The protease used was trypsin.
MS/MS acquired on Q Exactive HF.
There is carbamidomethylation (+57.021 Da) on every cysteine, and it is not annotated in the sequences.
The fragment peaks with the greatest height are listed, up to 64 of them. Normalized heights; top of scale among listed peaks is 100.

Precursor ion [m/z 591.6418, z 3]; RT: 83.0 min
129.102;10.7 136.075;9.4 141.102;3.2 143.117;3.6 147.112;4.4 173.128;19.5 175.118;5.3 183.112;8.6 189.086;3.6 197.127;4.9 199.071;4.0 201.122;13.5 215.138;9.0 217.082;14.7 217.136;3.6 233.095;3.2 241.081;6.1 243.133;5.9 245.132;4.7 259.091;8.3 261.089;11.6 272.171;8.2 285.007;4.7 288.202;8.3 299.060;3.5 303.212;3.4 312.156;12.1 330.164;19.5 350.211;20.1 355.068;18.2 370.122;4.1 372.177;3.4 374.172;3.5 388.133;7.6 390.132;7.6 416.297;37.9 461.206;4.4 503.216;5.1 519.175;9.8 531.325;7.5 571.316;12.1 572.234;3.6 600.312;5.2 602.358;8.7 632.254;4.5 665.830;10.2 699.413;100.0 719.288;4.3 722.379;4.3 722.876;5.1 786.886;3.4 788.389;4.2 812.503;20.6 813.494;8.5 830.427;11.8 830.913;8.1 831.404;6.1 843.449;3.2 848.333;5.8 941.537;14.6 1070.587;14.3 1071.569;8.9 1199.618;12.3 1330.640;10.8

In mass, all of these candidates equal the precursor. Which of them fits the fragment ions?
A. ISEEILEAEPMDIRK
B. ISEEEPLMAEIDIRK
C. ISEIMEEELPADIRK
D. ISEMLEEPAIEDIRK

C. The matched b and y ions number 9 for A, 9 for B, 18 for C and 14 for D.

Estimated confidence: confident
Assignments:
- y1-H2O, 129.102
- y1, 147.112
- a2, 173.128
- b2-H2O, 183.112
- internal SE-CO, 189.086
- internal SE-H2O, 199.071
- b2, 201.122
- internal EI-CO, 215.138
- internal SE, 217.082
- internal IM-CO, 217.136
- internal ME-CO, 233.095
- internal EE-H2O, 241.081
- internal EI, 243.133
- internal IM, 245.132
- internal EE, 259.091
- internal ME, 261.089
- y2, 303.212
- b3-H2O, 312.156
- b3, 330.164
- y6^2, 350.211
- internal EEE-H2O, 370.122
- internal EEL, 372.177
- internal EIM, 374.172
- internal EEE, 388.133
- internal MEE, 390.132
- y3, 416.297
- internal SEIM, 461.206
- internal EIME, 503.216
- internal MEEE, 519.175
- y4, 531.325
- y10^2, 600.312
- y5, 602.358
- y11^2, 665.830
- y6, 699.413
- y12^2, 722.379
- y12^2 isotope, 722.876
- y13^2, 786.886
- y7, 812.503
- y14^2, 830.427
- y8, 941.537
- y9, 1070.587
- y10, 1199.618